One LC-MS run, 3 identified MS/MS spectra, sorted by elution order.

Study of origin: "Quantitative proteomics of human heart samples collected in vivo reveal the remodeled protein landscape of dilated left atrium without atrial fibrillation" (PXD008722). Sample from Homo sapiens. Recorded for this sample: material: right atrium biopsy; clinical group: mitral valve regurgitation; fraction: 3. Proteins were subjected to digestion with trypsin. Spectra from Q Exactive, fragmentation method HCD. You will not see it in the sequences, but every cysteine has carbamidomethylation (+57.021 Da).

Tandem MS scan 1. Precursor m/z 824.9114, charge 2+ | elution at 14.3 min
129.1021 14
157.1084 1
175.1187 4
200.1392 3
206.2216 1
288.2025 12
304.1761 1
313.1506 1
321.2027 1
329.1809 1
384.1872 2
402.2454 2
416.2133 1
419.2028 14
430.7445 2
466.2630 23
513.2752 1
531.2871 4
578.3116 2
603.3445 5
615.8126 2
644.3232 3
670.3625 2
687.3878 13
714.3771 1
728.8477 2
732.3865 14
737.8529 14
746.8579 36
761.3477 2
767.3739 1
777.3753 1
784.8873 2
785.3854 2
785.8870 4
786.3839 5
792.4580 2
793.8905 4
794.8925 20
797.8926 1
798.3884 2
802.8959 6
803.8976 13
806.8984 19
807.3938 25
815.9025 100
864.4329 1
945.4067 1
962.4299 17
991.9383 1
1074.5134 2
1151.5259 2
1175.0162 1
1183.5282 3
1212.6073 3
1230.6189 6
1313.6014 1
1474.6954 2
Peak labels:
* 175.1187 = y1
* 402.2454 = y3
* 531.2871 = y4
* 687.3878 = y5
* 1230.6189 = y11
* 615.8126 = y11++
* 746.8579 = y13++
* 304.1761 = b2
* 419.2028 = b3
* 962.4299 = b9
* 1474.6954 = b13
* 737.8529 = b13++
* 157.1084 = y1-H2O
* 513.2752 = y4-H2O
* 670.3625 = y5-NH3
* 785.3854 = y6-NH3
* 1212.6073 = y11-H2O
* 945.4067 = b9-NH3
* 728.8477 = b13-H2O++
* 815.9025 = prec-H2O++
ID: RFDAQTGADREVQR (confidence 99%)
Mods: none; Calculated mass: 1647.8077 Da; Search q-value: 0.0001

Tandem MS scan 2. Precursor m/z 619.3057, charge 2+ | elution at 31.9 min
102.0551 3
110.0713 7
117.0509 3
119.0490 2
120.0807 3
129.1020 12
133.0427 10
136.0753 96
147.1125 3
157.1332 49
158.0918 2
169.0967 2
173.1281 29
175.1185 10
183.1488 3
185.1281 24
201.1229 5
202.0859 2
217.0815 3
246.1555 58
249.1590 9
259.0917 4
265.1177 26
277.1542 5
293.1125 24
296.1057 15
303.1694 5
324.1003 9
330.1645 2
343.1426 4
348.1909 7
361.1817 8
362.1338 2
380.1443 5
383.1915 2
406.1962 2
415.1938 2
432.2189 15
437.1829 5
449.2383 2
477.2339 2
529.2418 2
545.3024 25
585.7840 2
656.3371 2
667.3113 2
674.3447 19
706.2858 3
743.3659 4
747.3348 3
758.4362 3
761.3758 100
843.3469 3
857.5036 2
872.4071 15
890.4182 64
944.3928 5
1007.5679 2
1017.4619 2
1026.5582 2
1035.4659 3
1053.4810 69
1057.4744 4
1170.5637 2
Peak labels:
* 175.1185 = y1
* 246.1555 = y2
* 361.1817 = y3
* 432.2189 = y4
* 545.3024 = y5
* 674.3447 = y6
* 761.3758 = y7
* 890.4182 = y8
* 1053.4810 = y9
* 185.1281 = b2
* 348.1909 = b3
* 477.2339 = b4
* 158.0918 = y1-NH3
* 415.1938 = y4-NH3
* 656.3371 = y6-H2O
* 743.3659 = y7-H2O
* 872.4071 = y8-H2O
* 1035.4659 = y9-H2O
* 157.1332 = a2
* 449.2383 = a4
* 217.0815 = int(ES)
* 249.1590 = int(LY-CO)
* 265.1177 = int(YE-CO)
* 277.1542 = int(LY)
* 293.1125 = int(YE)
* 330.1645 = int(SEL)
* 362.1338 = int(YES-H2O)
* 380.1443 = int(YES)
* 406.1962 = int(LYE)
* 102.0551 = immonium E
* 136.0753 = immonium Y
ID: ALYESELADAR (confidence 99%)
Mods: none; Calculated mass: 1236.5986 Da; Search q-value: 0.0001

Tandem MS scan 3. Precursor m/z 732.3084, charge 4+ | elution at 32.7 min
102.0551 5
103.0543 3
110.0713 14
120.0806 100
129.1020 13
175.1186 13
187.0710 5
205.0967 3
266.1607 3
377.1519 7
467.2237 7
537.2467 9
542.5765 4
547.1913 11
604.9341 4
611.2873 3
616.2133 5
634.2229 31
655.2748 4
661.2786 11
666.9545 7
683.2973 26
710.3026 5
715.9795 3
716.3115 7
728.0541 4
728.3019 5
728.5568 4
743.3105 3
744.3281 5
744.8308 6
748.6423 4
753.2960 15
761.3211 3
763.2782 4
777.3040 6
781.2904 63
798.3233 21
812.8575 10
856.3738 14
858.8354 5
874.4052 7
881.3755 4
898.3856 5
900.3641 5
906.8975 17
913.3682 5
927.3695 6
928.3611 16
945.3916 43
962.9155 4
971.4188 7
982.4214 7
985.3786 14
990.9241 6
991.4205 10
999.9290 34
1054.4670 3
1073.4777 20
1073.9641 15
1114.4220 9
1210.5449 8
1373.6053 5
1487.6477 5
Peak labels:
* 175.1186 = y1
* 467.2237 = y3
* 683.2973 = y5
* 798.3233 = y6
* 945.3916 = y7
* 1073.4777 = y8
* 537.2467 = y8++
* 1210.5449 = y9
* 1373.6053 = y10
* 1487.6477 = y11
* 744.3281 = y11++
* 812.8575 = y12++
* 856.3738 = y13++
* 906.8975 = y14++
* 604.9341 = y14+++
* 971.4188 = y15++
* 999.9290 = y16++
* 666.9545 = y16+++
* 715.9795 = y17+++
* 547.1913 = b4
* 634.2229 = b5
* 781.2904 = b6
* 928.3611 = b7
* 985.3786 = b8
* 1114.4220 = b9
* 777.3040 = b13++
* 858.8354 = b14++
* 927.3695 = b15++
* 991.4205 = b16++
* 661.2786 = b16+++
* 710.3026 = b17+++
* 748.6423 = b18+++
* 898.3856 = y14-NH3++
* 990.9241 = y16-H2O++
* 616.2133 = b5-H2O
* 763.2782 = b6-H2O
* 753.2960 = a6
* 900.3641 = a7
* 728.0541 = prec-NH3++++
* 187.0710 = int(GE)
* 205.0967 = int(FG)
* 266.1607 = int(HK)
* 102.0551 = immonium E
* 110.0713 = immonium H
* 120.0806 = immonium F
* 716.3115 = y17+++ isotope
* 728.3019 = prec-NH3++++ isotope
* 728.5568 = prec-NH3++++ 2nd isotope
* 744.8308 = y11++ isotope
ID: CRDDSFFGETSHNYHKFDSEYER (confidence 99%)
Mods: only the fixed ones; Calculated mass: 2925.2049 Da; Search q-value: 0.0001